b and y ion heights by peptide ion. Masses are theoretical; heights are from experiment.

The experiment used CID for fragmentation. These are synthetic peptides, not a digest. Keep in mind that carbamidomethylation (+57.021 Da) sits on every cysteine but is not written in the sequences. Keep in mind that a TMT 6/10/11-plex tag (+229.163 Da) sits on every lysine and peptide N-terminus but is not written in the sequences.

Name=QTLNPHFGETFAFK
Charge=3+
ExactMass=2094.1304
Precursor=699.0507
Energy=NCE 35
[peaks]
358.229 0.06 b1; 376.276 0.40 y1; 459.276 0.09 b2; 460.761 0.87 b6²⁺; 523.344 0.91 y2; 534.295 0.49 b7²⁺; 562.806 0.26 b8²⁺; 572.361 0.15 b3
588.319 0.10 y8²⁺; 594.381 0.91 y3; 627.327 0.71 b9²⁺; 656.848 0.11 y9²⁺; 677.851 0.65 b10²⁺; 686.403 1.00 b4; 705.374 0.08 y10²⁺; 741.450 0.68 y4
751.385 0.46 b11²⁺; 762.396 0.02 y11²⁺; 783.456 0.07 b5; 786.904 0.59 b12²⁺; 818.938 0.02 y12²⁺; 842.497 0.57 y5; 860.438 0.40 b13²⁺; 869.462 0.07 y13²⁺
920.515 0.31 b6; 971.540 0.29 y6; 1028.561 0.80 y7; 1067.583 0.02 b7; 1175.630 0.43 y8; 1312.689 0.01 y9; 1409.741 0.01 y10

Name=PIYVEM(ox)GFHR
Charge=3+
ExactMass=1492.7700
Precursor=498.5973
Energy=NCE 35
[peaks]
175.119 0.10 y1; 230.127 0.10 y3²⁺; 258.638 0.10 y4²⁺; 312.178 0.17 y2; 332.155 0.17 y5²⁺; 396.677 0.10 y6²⁺; 440.307 0.45 b2; 446.211 0.14 y7²⁺
459.246 0.41 y3; 516.268 0.59 y4; 603.370 1.00 b3; 660.336 0.28 b9²⁺; 663.303 0.38 y5; 702.439 0.59 b4; 792.346 0.31 y6; 831.481 0.31 b5
891.414 0.03 y7

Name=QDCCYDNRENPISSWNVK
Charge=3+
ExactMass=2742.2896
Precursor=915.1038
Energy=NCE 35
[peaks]
358.229 0.03 b1; 376.276 0.09 y1; 473.256 0.15 b2; 475.344 0.04 y2; 589.387 0.05 y3; 633.286 0.02 b3; 671.279 0.03 b8²⁺; 735.801 0.04 b9²⁺
775.466 0.06 y4; 779.931 0.02 y11²⁺; 793.317 0.10 b4; 836.952 1.00 y12²⁺; 841.348 0.05 b11²⁺; 862.498 0.10 y5; 894.466 0.03 y13²⁺; 897.891 0.08 b12²⁺
941.406 0.02 b13²⁺; 949.530 0.09 y6; 956.380 0.04 b5; 975.997 0.02 y14²⁺; 984.922 0.02 b14²⁺; 1056.013 0.02 y15²⁺; 1062.615 0.01 y7; 1071.407 0.46 b6
1077.962 0.01 b15²⁺; 1134.984 0.09 b16²⁺; 1136.028 0.25 y16²⁺; 1159.667 0.07 y8; 1184.518 0.07 b17²⁺; 1185.450 0.06 b7; 1193.541 0.10 y17²⁺; 1273.710 0.04 y9
1402.753 0.01 y10; 1672.897 0.03 y12

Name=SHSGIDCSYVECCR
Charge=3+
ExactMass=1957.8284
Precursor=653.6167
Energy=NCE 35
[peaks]
227.634 0.02 b2²⁺; 248.094 0.10 y3²⁺; 271.150 0.05 b3²⁺; 299.661 0.09 b4²⁺; 312.615 0.02 y4²⁺; 317.202 0.04 b1; 335.150 0.12 y2; 356.203 0.10 b5²⁺
362.149 0.02 y5²⁺; 413.716 0.80 b6²⁺; 443.681 0.01 y6²⁺; 454.261 0.18 b2; 487.197 0.04 y7²⁺; 493.732 0.41 b7²⁺; 495.180 0.44 y3; 537.248 0.46 b8²⁺
541.293 0.06 b3; 567.212 0.09 y8²⁺; 598.315 0.18 b4; 618.779 0.45 b9²⁺; 624.223 1.00 y4; 668.314 0.31 b10²⁺; 709.779 0.02 y11²⁺; 711.399 0.20 b5
723.291 0.90 y5; 732.835 0.39 b11²⁺; 753.294 0.06 y12²⁺; 812.850 0.09 b12²⁺; 821.824 0.19 y13²⁺; 826.426 0.20 b6; 886.355 0.44 y6; 892.866 0.15 b13²⁺
973.387 0.31 y7; 986.456 0.04 b7; 1073.488 0.02 b8; 1133.417 0.18 y8; 1236.552 0.01 b9; 1248.444 0.09 y9

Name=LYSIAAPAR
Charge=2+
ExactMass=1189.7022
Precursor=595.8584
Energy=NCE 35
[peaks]
175.119 0.04 y1; 343.254 0.23 b1; 414.246 0.06 y4; 485.283 0.12 y5; 506.318 0.17 b2; 685.399 0.25 y7; 706.434 0.16 b4; 777.471 0.36 b5
848.508 1.00 b6; 945.561 0.01 b7; 1016.598 0.12 b8

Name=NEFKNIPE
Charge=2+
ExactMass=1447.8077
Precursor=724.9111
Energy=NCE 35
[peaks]
245.113 0.03 y2; 344.213 0.01 b1; 473.256 0.04 b2; 489.295 0.03 b4²⁺; 546.316 0.32 b5²⁺; 602.858 1.00 b6²⁺; 620.324 0.01 b3; 651.385 0.03 b7²⁺
829.498 0.01 y5; 976.567 0.04 y6; 977.582 0.02 b4; 1091.625 0.02 b5; 1105.609 0.01 y7; 1204.709 0.05 b6

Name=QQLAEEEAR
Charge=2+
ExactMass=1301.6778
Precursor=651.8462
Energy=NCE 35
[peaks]
246.156 0.41 y2; 352.664 0.02 y6²⁺; 358.229 0.45 b1; 375.199 0.41 y3; 486.287 0.51 b2; 504.241 0.57 y4; 599.371 0.49 b3; 633.284 0.19 y5
670.409 0.52 b4; 704.321 0.37 y6; 799.451 0.99 b5; 817.405 0.38 y7; 928.494 0.99 b6; 945.464 0.53 y8; 1057.536 1.00 b7; 1128.573 0.48 b8

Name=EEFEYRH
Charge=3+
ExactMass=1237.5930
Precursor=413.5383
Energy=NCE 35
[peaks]
156.077 0.23 y1; 156.593 0.03 y2²⁺; 238.124 0.43 y3²⁺; 302.646 0.13 y4²⁺; 312.178 0.11 y2; 359.213 0.15 b1; 376.180 0.46 y5²⁺; 440.701 0.02 y6²⁺
475.241 0.79 y3; 488.255 0.89 b2; 542.269 1.00 b6²⁺; 604.284 0.33 y4; 635.324 0.45 b3; 751.352 0.02 y5; 764.366 0.26 b4; 927.430 0.02 b5

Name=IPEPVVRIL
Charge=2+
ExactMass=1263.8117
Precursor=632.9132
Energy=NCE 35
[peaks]
343.254 0.37 b1; 401.287 0.02 y3; 500.355 0.01 y4; 510.824 0.25 b7²⁺; 567.366 0.07 b8²⁺; 569.350 0.18 b3; 696.477 0.28 y6; 765.471 0.05 b5
825.519 0.01 y7; 864.539 0.03 b6; 922.572 1.00 y8; 1020.640 0.01 b7

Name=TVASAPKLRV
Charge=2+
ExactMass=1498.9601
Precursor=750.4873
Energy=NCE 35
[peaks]
274.187 0.01 y2; 331.218 0.15 b1; 387.271 0.02 y3; 421.295 0.02 y5²⁺; 430.286 0.16 b2; 500.329 0.02 y7²⁺; 501.323 0.17 b3; 535.848 0.77 y8²⁺
557.355 0.04 b7²⁺; 585.382 0.06 y9²⁺; 588.355 0.16 b4; 613.897 0.14 b8²⁺; 659.393 0.17 b5; 691.948 1.00 b9²⁺; 744.529 0.01 y4; 841.582 0.29 y5
912.619 0.12 y6; 999.651 0.22 y7; 1070.688 0.33 y8; 1113.703 0.02 b7; 1169.757 0.24 y9; 1226.787 0.02 b8

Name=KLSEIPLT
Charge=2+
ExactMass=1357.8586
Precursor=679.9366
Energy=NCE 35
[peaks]
233.150 0.06 y2; 330.202 0.05 y3; 443.286 0.20 y4; 458.797 0.75 b4²⁺; 515.339 0.13 b5²⁺; 563.865 1.00 b6²⁺; 572.329 0.52 y5; 587.428 0.14 b1
620.407 0.02 b7²⁺; 659.361 0.02 y6; 700.512 0.07 b2; 772.445 0.03 y7; 787.544 0.08 b3; 916.587 0.56 b4; 1029.671 0.55 b5; 1126.724 0.08 b6

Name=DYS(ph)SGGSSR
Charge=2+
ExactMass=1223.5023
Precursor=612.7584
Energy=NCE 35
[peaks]
175.119 0.09 y1; 262.151 0.10 y2; 345.197 0.40 b1; 349.183 0.12 y3; 359.132 0.02 y7²⁺; 406.204 0.14 y4; 463.226 0.21 y5; 508.260 0.17 b2
550.258 1.00 y6; 675.259 0.06 b3; 717.256 0.06 y7; 762.291 0.05 b4; 819.312 0.05 b5; 876.334 0.04 b6; 880.320 0.17 y8; 963.366 0.07 b7
1050.398 0.09 b8

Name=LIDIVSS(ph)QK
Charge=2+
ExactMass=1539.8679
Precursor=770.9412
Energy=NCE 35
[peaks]
343.254 0.20 b1; 376.276 0.44 y1; 429.220 0.01 y5²⁺; 456.338 0.23 b2; 485.762 0.02 y6²⁺; 504.334 0.47 y2; 543.276 0.02 y7²⁺; 571.365 1.00 b3
671.333 0.08 y3; 684.449 0.40 b4; 758.365 0.05 y4; 783.518 0.43 b5; 857.433 0.09 y5; 870.550 0.12 b6; 970.517 0.37 y6; 1037.548 0.03 b7
1085.544 0.13 y7; 1165.607 0.05 b8; 1198.628 0.10 y8